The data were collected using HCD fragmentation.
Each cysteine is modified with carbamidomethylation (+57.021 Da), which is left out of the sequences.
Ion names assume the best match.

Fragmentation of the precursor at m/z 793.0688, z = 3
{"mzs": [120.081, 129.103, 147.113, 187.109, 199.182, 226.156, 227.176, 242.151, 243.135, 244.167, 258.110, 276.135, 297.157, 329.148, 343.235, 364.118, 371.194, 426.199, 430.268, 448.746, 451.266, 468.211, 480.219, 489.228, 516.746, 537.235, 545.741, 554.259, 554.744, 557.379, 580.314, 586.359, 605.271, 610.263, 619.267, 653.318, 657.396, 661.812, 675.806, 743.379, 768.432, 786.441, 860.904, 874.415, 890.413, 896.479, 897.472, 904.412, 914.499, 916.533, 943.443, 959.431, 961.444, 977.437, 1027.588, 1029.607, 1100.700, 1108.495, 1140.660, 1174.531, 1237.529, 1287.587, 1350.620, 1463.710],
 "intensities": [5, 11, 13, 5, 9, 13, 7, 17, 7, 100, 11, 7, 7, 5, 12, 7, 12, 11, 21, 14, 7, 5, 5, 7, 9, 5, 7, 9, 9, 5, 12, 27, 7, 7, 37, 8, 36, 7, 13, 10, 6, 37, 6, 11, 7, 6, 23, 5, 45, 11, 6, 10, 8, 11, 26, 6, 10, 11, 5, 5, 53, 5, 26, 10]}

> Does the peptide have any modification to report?
Yes, it is modified: oxidation on M7.

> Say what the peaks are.
y1-18 at 129.103, y1 at 147.113, int. VS at 187.109, int. LL-28 at 199.182, y2-18 at 226.156, int. LL at 227.176, int. LQ at 242.151, int. EL at 243.135, y2 at 244.167, int. QE at 258.110, int. QEA at 329.148, y3 at 343.235, int. LQE at 371.194, y4 at 430.268, y9-18^2 at 448.746, b4 at 451.266, b8-18^2 at 480.219, b8^2 at 489.228, b9-18^2 at 545.741, b9^2 at 554.744, b5 at 580.314, y6 at 586.359, b10-18^2 at 610.263, b10^2 at 619.267, y7 at 657.396, b11^2 at 675.806, b6 at 743.379, y8-18 at 768.432, y8 at 786.441, b14^2 at 860.904, b7 at 890.413, y9-18 at 896.479, y9-17 at 897.472, y9 at 914.499, b8-18 at 959.431, b8 at 977.437, y10 at 1027.588, b9 at 1108.495, y11 at 1140.660, b10 at 1237.529, b11 at 1350.620, b12 at 1463.710

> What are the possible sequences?
LSLHEYM[Oxidation]SMELLQEAGVSVPK, probable, 85% / LSLHEYMSM[Oxidation]ELLQEAGVSVPK, outside chance, 15%
These differ only in where the modification sits.

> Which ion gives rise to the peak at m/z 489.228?
Ion b8^2 is the peak at m/z 489.228: the first 8 residues (LSLHEYMS), charge 2+.

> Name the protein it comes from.
Succinate--CoA ligase [ADP-forming] subunit beta, mitochondrial (SUCLA2, Q9P2R7), residues 53 to 73.